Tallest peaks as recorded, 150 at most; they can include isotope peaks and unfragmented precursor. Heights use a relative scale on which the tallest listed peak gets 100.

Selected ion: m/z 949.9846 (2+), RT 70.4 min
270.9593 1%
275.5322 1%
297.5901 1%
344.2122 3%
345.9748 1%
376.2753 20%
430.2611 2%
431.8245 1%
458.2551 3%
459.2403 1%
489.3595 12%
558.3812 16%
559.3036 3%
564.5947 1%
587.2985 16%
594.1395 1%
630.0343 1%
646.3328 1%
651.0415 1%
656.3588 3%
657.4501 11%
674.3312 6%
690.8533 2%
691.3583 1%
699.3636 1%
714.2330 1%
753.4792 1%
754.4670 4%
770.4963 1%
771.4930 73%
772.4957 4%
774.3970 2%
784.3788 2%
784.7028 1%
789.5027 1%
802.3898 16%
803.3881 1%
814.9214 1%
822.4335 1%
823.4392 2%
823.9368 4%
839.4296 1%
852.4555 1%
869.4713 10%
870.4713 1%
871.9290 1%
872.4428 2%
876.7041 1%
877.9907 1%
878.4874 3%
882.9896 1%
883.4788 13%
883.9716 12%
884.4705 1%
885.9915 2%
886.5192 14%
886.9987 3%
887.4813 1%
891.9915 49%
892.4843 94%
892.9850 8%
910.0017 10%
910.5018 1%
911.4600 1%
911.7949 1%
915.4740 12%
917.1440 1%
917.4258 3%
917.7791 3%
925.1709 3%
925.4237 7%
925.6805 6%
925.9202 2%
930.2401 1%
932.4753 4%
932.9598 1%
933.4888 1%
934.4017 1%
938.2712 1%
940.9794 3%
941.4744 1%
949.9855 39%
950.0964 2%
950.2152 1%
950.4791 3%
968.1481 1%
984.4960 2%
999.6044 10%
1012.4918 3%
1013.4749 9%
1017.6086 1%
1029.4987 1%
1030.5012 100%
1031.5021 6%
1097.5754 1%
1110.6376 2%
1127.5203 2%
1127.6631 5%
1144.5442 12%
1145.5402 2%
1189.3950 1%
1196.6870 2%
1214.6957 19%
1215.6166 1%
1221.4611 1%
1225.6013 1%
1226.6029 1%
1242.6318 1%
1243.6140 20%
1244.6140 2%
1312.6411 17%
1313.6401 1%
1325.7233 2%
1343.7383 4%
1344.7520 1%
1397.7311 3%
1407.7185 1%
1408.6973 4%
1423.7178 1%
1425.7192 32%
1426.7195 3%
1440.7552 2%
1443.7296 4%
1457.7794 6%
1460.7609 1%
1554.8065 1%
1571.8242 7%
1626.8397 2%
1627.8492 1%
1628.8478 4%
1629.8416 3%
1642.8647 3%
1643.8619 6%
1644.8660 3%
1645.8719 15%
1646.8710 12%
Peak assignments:
mz,ion
376.2753,y(1) +K[+229.1629]
489.3595,y(2) +I
656.3588,y(3) +S[+79.9663]
869.4713,y(5) +NV
984.4960,y(6) +D
1097.5754,y(7) +L
344.2122,b(1) +[+229.1629]-N
458.2551,b(2) +N
587.2985,b(3) +E
674.3312,b(4) +S
802.3898,b(5) +Q
915.4740,b(6) +L
1030.5012,b(7) +D
1144.5442,b(8) +N
1243.6140,b(9) +V
558.3812,y(3)-98
657.4501,y(4)-98
771.4930,y(5)-98
886.5192,y(6)-98
999.6044,y(7)-98
1127.6631,y(8)-98
1214.6957,y(9)-98
1343.7383,y(10)-98
1457.7794,y(11)-98
784.3788,b(5)-18
1012.4918,b(7)-18
1013.4749,b(7)-17
1127.5203,b(8)-17
1225.6013,b(9)-18
1312.6411,b(10)-98
1425.7192,b(11)-98
430.2611,a(2)
559.3036,a(3)
646.3328,a(4)
774.3970,a(5)
887.4813,a(6)
1215.6166,a(9)
940.9794,parent-18(2+)
949.9855,parent(2+)
772.4957,y(5)-98+i
803.3881,b(5)+i
870.4713,y(5)+i
941.4744,parent-18(2+)+i
950.4791,parent(2+)+i
1031.5021,b(7)+i
1145.5402,b(8)+i
1226.6029,b(9)-18+i
1244.6140,b(9)+i
1313.6401,b(10)-98+i
1344.7520,y(10)-98+i
1426.7195,b(11)-98+i
Best candidate: [+229.1629]-NNESQLDNVS[+79.9663]IK[+229.1629] [0.99]
Molecular formula: C71[13C]8H134N19[15N]2O30P
Calculated mass: 1897.9552 Da
Source protein: Uncharacterized protein (PF3D7_1241500, Q8I514)
Observed mass: 1897.955 Da

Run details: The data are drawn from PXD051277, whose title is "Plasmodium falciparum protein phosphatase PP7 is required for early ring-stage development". The specimen is from Plasmodium falciparum 3D7. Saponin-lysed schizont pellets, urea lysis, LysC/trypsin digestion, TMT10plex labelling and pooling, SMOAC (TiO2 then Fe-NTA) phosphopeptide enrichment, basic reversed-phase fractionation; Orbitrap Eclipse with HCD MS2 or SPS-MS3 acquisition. Proteins were cut into peptides with trypsin. Recorded with CID fragmentation (instrument: Orbitrap Eclipse).